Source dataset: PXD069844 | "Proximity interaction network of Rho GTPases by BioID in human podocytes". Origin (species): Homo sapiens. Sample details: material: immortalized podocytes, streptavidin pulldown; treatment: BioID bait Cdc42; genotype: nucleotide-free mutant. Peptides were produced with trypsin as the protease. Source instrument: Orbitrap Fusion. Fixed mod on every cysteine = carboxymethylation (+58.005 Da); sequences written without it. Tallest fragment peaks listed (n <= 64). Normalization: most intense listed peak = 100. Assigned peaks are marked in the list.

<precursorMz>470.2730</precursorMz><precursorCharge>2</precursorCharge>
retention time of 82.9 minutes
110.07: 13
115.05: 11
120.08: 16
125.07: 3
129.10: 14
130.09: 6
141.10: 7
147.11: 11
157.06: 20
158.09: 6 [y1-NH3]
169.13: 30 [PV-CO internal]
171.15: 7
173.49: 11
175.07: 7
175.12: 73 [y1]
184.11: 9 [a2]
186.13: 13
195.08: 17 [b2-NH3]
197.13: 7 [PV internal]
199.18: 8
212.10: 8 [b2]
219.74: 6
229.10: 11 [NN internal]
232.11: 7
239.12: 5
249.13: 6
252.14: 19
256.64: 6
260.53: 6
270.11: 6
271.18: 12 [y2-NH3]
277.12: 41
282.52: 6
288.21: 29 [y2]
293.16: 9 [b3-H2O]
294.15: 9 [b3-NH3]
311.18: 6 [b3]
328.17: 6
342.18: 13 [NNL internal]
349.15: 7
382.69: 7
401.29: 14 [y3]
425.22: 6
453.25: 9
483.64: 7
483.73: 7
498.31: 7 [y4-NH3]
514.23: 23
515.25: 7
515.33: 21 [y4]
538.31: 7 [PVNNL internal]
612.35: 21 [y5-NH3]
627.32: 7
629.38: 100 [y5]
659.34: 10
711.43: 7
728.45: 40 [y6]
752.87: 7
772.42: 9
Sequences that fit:
* NPVNNLIR (prob. 99%)
Mods: none
Molecular formula: C40H70N14O12
Calculated mass: 938.5298 Da
Precursor error: +1.8 ppm
Bonds covered: 6 of 7
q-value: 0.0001
Protein match: Nectin-3 (NECTIN3, Q9NQS3)
Location: 476-483
Species: Homo sapiens
Observed mass: 938.531 Da